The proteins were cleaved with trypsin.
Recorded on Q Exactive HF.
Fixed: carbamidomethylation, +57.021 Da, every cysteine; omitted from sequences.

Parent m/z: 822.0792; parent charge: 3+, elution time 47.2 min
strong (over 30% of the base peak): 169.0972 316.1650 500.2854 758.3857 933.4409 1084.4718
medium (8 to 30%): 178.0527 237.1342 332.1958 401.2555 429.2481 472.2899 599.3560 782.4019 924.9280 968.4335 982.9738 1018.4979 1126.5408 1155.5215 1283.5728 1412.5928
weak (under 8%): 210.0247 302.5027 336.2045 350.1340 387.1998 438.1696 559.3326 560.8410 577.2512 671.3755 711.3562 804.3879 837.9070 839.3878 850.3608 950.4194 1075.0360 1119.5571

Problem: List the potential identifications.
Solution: PAFLAVPVEKEQAPHCICANGR
Confidence: very high

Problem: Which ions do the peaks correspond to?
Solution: b2 = 169.0972; b3 = 316.1650; int. AFL = 332.1958; a4 = 401.2555; b4 = 429.2481; a5 = 472.2899; b5 = 500.2854; y5 = 577.2512; b6 = 599.3560; y7 = 850.3608; y16-NH3^2+ = 924.9280; y16^2+ = 933.4409; y17^2+ = 982.9738; y18^2+ = 1018.4979; y19^2+ = 1075.0360; y9 = 1084.4718; y10 = 1155.5215; y11 = 1283.5728

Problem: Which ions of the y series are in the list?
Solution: y5, y7, y9, y10, y11, y16, y17, y18 and y19.

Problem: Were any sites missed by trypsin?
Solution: 1: after K10.

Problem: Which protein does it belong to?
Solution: Alpha-2-macroglobulin (A2M, P01023), residues 832 to 853.